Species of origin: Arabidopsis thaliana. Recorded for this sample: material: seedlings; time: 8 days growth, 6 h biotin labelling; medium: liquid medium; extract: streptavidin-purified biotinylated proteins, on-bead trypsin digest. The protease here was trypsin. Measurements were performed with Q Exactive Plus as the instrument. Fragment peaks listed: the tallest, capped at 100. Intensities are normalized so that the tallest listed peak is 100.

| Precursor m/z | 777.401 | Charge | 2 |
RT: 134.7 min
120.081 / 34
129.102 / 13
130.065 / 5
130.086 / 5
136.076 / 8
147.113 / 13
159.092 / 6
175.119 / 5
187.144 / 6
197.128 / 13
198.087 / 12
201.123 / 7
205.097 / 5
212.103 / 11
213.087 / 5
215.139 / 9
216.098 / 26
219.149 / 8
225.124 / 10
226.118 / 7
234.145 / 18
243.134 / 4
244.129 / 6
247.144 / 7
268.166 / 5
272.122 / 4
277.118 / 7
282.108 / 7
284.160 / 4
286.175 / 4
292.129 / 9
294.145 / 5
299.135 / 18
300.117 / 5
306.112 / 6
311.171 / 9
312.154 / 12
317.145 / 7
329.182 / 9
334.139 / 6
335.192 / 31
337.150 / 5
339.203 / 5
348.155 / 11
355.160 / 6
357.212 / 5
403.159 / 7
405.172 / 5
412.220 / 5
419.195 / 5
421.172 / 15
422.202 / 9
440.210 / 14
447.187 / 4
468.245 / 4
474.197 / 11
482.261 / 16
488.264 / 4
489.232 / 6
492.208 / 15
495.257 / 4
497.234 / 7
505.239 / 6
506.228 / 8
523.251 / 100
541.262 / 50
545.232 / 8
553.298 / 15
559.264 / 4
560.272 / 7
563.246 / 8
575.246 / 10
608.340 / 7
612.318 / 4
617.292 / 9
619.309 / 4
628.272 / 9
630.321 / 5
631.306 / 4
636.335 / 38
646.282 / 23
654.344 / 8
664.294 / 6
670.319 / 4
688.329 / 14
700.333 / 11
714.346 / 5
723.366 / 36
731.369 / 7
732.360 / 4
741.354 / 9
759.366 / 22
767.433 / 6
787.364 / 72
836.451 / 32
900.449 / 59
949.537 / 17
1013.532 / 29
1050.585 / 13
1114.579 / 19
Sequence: (-17.03)-QLSQTLISM(+15.99)AFTSK, probability 99%
Modified residues: cyclisation to pyroglutamate on the N-terminus and oxidation on M9; Explained intensity: 66%; Cleavages seen: 12 of 13; Observed mass: 1552.787 Da
Fragment assignments: 147.113 y1, 234.145 y2, 335.192 y3, 482.261 y4, 553.298 y5, 700.333 y6, 787.364 y7, 900.449 y8, 1013.532 y9, 1114.579 y10, 225.124 b2, 312.154 b3, 440.210 b4, 541.262 b5, 654.344 b6, 767.433 b7, 129.102 y1-H2O, 130.086 y1-NH3, 723.366 y7-CH4SO, 949.537 y9-CH4SO, 1050.585 y10-CH4SO, 294.145 b3-H2O, 422.202 b4-H2O, 523.251 b5-H2O, 636.335 b6-H2O, 836.451 b8-H2O, 197.128 a2, 284.160 a3, 412.220 a4, 187.144 int. TL-CO, 198.087 int. SQ-H2O, 201.123 int. LS, 215.139 int. TL, 216.098 int. SQ, 299.135 int. SQT-H2O, 306.112 int. SM(+15.99)A, 311.171 int. LSQ-H2O, 317.145 int. SQT, 329.182 int. LSQ, 419.195 int. ISM(+15.99)A, 120.081 imm F